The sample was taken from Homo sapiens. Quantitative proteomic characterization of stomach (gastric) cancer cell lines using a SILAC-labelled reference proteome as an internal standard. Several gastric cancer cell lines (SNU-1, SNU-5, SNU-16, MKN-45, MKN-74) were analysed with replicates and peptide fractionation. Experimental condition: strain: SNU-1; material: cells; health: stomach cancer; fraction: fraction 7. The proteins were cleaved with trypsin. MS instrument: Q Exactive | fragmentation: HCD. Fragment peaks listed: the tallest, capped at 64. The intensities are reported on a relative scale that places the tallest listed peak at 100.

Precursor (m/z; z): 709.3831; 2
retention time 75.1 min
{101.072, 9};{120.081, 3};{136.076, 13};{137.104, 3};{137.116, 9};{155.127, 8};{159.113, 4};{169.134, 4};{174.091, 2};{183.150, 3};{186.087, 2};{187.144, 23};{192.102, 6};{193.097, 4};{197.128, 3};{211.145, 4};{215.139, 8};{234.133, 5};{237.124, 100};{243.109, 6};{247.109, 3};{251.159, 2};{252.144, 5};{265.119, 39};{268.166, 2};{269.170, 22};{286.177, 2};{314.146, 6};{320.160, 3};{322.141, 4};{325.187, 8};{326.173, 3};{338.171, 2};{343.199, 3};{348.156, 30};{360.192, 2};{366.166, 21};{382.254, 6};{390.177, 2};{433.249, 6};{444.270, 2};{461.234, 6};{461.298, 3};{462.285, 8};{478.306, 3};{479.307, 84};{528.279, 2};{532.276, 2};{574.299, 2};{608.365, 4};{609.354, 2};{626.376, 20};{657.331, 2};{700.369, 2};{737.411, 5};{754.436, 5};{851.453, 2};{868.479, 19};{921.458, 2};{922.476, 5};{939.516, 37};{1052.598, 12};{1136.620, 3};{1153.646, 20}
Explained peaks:
155.127,y1
269.170,y2
382.254,y3
479.307,y4
626.376,y5
754.436,y6
868.479,y7
939.516,y8
1052.598,y9
1153.646,y10
265.119,b2
366.166,b3
137.116,y1-H2O
251.159,y2-H2O
252.144,y2-NH3
461.298,y4-H2O
462.285,y4-NH3
609.354,y5-NH3
737.411,y6-NH3
851.453,y7-NH3
1136.620,y10-NH3
247.109,b2-H2O
348.156,b3-H2O
532.276,b5-H2O
237.124,a2
338.171,a3
183.150,internal PL-CO
186.087,internal AN
187.144,internal TI-CO
197.128,internal TI-H2O
211.145,internal PL
215.139,internal TI
243.109,internal NQ
268.166,internal TIA-H2O
286.177,internal TIA
314.146,internal ANQ
325.187,internal PLN
390.177,internal NQF
101.072,imm. Q
120.081,imm. F
136.076,imm. Y
Best candidate: TYTIANQFPLNK[+8.0142]
Reliability: 0.99
Molecular formula: C59[13C]6H100N14[15N]2O19 | Calculated monoisotopic mass: 1416.7493 Da | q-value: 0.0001 | Protein match: Phenylalanine--tRNA ligase beta subunit (FARSB, Q9NSD9)